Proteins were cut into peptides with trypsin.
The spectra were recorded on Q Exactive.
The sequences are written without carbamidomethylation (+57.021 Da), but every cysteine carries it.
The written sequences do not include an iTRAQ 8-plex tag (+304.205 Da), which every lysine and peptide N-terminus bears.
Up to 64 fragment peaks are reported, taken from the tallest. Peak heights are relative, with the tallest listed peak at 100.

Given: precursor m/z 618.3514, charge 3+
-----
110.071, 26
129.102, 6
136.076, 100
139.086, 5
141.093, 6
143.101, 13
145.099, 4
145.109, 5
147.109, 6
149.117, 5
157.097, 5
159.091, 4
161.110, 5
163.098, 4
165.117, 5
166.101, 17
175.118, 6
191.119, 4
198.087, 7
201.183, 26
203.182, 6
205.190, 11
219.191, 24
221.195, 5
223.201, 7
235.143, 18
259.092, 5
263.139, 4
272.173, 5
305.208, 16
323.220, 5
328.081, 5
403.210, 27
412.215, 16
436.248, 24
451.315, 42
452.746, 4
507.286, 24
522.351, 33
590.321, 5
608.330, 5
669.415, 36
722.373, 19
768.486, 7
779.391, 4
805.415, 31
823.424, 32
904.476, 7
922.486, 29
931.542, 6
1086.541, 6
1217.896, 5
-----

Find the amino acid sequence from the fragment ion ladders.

Charge 3+ and m/z 618.3514 put the neutral mass of the precursor at 1852.032 Da.

In the y series, reading runs from the C-terminus and begins at water plus a proton (19.018):
y1 451.315: +432.297 = K(+304.21)
y2 522.351: +71.036 = A
y3 669.415: +147.064 = F
y4 768.486: +99.071 = V
y5 931.542: +163.056 = Y
Taking the last y ion from MH+ leaves 921.50 = a gap, left open

b series (read from the N-terminus; start 1.007, a proton):
b1 436.248: +435.241 = M with the terminal +304.21
b2 507.286: +71.038 = A
b3 608.330: +101.044 = T
b4 722.373: +114.043 = N
b5 823.424: +101.051 = T
b6 922.486: +99.062 = V

Spectrum assigned to MATNTVYVFAK (calc. 1852.038 Da).

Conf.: very strong
Peak labels: 136.08 imm Y | 235.14 int. VY-28 | 263.14 int. VY | 305.21 whole tag | 436.25 b1 | 451.32 y1 | 507.29 b2 | 522.35 y2 | 590.32 b3-18 | 608.33 b3 | 669.42 y3 | 722.37 b4 | 768.49 y4 | 805.42 b5-18 | 823.42 b5 | 904.48 b6-18 | 922.49 b6 | 931.54 y5